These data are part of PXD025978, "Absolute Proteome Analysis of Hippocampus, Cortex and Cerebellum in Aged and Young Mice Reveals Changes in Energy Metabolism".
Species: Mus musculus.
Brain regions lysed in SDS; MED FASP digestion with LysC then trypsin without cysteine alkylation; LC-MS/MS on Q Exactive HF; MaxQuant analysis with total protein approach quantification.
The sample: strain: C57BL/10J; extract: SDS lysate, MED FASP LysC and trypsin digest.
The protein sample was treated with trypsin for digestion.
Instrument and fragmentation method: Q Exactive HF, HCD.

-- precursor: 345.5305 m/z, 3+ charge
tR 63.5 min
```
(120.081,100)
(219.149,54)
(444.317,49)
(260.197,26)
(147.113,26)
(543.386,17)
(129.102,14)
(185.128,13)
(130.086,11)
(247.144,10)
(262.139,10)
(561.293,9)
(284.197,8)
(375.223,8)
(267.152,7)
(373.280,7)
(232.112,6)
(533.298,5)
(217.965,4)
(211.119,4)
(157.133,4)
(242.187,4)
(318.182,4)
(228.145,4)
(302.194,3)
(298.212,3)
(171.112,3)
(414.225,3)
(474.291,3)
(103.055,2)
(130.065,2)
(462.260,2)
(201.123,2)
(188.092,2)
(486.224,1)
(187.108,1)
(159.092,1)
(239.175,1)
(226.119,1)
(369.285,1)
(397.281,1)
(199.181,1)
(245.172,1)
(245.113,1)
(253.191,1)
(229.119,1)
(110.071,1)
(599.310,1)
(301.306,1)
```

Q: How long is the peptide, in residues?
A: It contains 8 residues.

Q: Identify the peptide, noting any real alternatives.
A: ARWFVLDK [high]

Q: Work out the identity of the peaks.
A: imm(F) at 120.081 | y1-H2O at 129.102 | y1-NH3 at 130.086 | y1 at 147.113 | imm(W) at 159.092 | LD-CO internal at 201.123 | b2-NH3 at 211.119 | FV-CO internal at 219.149 | b2 at 228.145 | LD internal at 229.119 | y2-NH3 at 245.113 | FV internal at 247.144 | y2 at 262.139 | y3 at 375.223 | b3 at 414.225 | y4 at 474.291 | a4 at 533.298 | b4 at 561.293

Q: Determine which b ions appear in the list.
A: b2, b3 and b4.

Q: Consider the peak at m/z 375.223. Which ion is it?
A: m/z 375.223, ion y3, the last 3 residues (LDK), charge 1+.